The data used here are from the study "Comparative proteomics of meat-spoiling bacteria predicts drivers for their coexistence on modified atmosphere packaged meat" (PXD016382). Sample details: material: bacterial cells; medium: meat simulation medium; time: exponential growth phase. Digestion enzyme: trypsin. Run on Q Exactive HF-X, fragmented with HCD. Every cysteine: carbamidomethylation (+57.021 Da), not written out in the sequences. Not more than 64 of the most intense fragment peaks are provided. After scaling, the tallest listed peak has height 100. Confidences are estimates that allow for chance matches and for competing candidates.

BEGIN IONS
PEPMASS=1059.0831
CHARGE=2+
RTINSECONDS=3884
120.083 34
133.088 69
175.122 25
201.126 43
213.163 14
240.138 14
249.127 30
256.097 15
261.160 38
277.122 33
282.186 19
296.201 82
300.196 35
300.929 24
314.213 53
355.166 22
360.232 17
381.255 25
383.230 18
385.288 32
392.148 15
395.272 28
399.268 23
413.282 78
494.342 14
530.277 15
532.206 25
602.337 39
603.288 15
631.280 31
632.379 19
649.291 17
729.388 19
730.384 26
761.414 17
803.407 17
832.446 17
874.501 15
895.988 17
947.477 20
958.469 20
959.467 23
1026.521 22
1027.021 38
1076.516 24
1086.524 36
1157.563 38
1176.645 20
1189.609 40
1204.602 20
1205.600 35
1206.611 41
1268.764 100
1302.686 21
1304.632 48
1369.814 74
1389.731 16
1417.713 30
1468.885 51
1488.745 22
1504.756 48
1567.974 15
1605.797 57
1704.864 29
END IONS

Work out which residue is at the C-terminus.
Lysine (K).

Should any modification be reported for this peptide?
Yes - deamidation on N7.

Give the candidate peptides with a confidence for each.
#1 LSIVVTN(deam)SILEDMVNQVGGK, probability 0.99

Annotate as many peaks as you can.
ion	m/z
b2	201.126
y3	261.160
int SIV-H2O	282.186
b3-H2O	296.201
int SIV	300.196
b3	314.213
y4	360.232
a4	385.288
b4-H2O	395.272
int SIVV	399.268
b4	413.282
b5-H2O	494.342
y6	602.337
y15^2	803.407
y8	832.446
y9	947.477
y10	1076.516
y11	1189.609
y12	1302.686
y13	1389.731
y14	1504.756
y15	1605.797
y16	1704.864

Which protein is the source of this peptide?
Metal ABC transporter substrate-binding protein (BTBSAS_40079, A0A1D2LM45, Brochothrix thermosphacta), residues 40 to 59.

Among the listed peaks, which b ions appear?
b2, b3 and b4.

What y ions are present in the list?
y3, y4, y6, y8, y9, y10, y11, y12, y13, y14, y15 and y16.